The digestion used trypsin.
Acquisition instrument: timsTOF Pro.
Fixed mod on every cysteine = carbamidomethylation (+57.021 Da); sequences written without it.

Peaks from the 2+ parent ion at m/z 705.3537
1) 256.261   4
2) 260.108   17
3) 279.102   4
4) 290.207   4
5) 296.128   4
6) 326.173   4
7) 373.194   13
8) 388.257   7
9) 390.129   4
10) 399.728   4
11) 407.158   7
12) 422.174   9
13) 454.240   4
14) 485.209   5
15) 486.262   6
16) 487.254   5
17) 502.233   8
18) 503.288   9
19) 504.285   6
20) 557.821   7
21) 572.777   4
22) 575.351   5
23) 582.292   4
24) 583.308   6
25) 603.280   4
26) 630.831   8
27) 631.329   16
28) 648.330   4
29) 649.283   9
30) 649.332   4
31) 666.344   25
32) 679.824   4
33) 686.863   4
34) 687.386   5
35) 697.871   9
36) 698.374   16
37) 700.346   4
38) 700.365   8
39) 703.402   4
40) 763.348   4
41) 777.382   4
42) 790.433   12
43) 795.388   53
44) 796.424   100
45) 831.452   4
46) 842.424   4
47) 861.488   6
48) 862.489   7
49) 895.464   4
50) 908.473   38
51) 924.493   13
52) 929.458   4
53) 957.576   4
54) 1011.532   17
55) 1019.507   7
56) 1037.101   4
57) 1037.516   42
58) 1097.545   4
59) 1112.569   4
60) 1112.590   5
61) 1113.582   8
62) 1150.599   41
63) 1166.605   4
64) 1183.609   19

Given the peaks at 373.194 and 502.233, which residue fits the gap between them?
Gap 129.039: glutamate (E), residue mass 129.043.

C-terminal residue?
K = lysine.

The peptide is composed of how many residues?
It contains 11 residues.

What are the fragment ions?
mz,ion
388.257,y3
503.288,y4
666.344,y5
795.388,y6
908.473,y7
1037.516,y8
1150.599,y9
260.108,b2
373.194,b3
502.233,b4
486.262,y4-NH3
648.330,y5-H2O
777.382,y6-H2O
1019.507,y8-H2O
630.831,y10-H2O²⁺
631.329,y10-NH3²⁺
485.209,b4-NH3
407.158,internal YDQ

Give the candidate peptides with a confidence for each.
1) MQLEIEYDQLK (99%)

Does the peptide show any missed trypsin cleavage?
The peptide contains none.

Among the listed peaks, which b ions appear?
b2, b3 and b4.

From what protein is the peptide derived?
Uncharacterized protein (XAT740_LOCUS11051, A0A814DHM0, Adineta ricciae), residues 180 to 190; number of other genes with the same peptide: 3.